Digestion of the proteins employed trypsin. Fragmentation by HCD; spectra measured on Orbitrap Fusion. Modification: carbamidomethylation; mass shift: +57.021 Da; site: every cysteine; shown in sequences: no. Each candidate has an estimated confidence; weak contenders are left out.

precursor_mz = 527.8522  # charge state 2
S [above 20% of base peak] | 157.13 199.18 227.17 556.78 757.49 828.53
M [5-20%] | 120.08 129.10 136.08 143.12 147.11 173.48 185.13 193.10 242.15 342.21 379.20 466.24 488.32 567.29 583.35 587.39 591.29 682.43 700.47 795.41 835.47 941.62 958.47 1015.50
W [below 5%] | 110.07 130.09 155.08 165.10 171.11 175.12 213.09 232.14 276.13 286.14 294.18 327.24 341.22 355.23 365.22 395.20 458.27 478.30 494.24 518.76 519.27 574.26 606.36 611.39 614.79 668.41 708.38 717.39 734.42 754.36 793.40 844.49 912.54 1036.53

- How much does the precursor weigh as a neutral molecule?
  Result 1053.690 Da; calc: (m/z − 1.00728) × 2.

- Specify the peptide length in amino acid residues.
  A total of 9 residues.

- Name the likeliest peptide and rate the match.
    IIAGLVK(+114.04)VK (confidence 0.99)

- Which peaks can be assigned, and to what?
  * 828.53 = y7
* 199.18 = a2
* 157.13 = internal IA-28
* 757.49 = y6
* 227.17 = b2
* 488.32 = y3
* 587.39 = y4
* 129.10 = y1-18
* 941.62 = y8
* 242.15 = internal IAG
* 143.12 = internal GL-28
* 147.11 = y1
* 185.13 = internal IA
* 342.21 = internal VK(+114.04)
* 700.47 = y5
* 130.09 = y1-17
* 355.23 = b4
* 171.11 = internal GL
* 341.22 = internal AGLV
* 327.24 = a4

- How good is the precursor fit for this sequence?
  By calculation the m/z is 527.8528, which means an error of -1.1 ppm.

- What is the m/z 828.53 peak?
  The identity of the m/z 828.53 peak is y7: the last 7 residues (AGLVKVK), charge 1+.

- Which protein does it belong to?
  Flavin-containing monooxygenase 5 (Fmo5, P97872), residues 293 to 301.

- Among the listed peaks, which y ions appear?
  y1, y3, y4, y5, y6, y7 and y8.